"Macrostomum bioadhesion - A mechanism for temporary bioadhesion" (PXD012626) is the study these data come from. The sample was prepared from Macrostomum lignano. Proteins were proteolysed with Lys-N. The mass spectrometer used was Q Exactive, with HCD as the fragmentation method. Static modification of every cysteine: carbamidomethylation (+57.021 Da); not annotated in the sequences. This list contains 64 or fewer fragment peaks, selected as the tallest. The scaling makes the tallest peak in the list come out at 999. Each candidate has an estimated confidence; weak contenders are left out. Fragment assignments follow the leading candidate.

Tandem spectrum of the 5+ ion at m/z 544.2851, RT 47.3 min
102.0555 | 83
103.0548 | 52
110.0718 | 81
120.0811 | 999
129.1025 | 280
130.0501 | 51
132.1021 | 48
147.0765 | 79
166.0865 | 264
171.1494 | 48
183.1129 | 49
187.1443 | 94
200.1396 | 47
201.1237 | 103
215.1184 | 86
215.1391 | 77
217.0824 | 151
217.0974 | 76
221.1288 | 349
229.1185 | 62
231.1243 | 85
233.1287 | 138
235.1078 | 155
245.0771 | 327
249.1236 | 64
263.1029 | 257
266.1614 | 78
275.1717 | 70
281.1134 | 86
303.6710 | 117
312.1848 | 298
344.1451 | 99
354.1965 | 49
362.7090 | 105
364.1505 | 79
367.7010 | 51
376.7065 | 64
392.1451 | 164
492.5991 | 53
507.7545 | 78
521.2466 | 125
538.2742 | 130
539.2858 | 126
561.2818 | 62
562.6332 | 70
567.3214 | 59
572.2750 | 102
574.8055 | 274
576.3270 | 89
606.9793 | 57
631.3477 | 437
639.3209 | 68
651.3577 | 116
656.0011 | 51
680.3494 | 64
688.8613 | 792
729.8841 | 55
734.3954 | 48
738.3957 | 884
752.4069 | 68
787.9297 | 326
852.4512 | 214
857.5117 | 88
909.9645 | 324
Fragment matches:
m/z 561.2818: y(5)+
m/z 539.2858: y(9)++
m/z 574.8055: y(10)++
m/z 631.3477: y(11)++
m/z 688.8613: y(12)++
m/z 738.3957: y(13)++
m/z 492.5991: y(13)+++
m/z 787.9297: y(14)++
m/z 852.4512: y(15)++
m/z 909.9645: y(16)++
m/z 606.9793: y(16)+++
m/z 656.0011: y(17)+++
m/z 266.1614: b(2)+
m/z 538.2742: b(5)+
m/z 651.3577: b(6)+
m/z 752.4069: b(7)+
m/z 376.7065: b(7)++
m/z 507.7545: b(9)++
m/z 572.2750: b(10)++
m/z 680.3494: y(12)-NH3++
m/z 729.8841: y(13)-NH3++
m/z 521.2466: b(5)-NH3+
m/z 734.3954: b(7)-H2O+
m/z 367.7010: b(7)-H2O++
m/z 187.1443: internal IT-CO
m/z 200.1396: internal AK
m/z 201.1237: internal EV-CO
m/z 215.1391: internal IT
m/z 217.0824: internal DE-CO
m/z 221.1288: internal TF-CO
m/z 229.1185: internal EV
m/z 235.1078: internal FD-CO
m/z 245.0771: internal DE
m/z 249.1236: internal TF
m/z 263.1029: internal FD
m/z 344.1451: internal DEV
m/z 364.1505: internal TFD
m/z 392.1451: internal FDE
m/z 102.0555: immonium E
m/z 110.0718: immonium H
m/z 120.0811: immonium F
Best candidate: KHTGNITFDEVVDIAKTMRPRSMA
Estimated confidence: almost certain, 99%
Modified residues: none
Molecular formula: C116H193N35O36S2
Calculated monoisotopic mass: 2716.3789 Da
Intensity explained: 77%
Precursor neutral mass: 2716.389 Da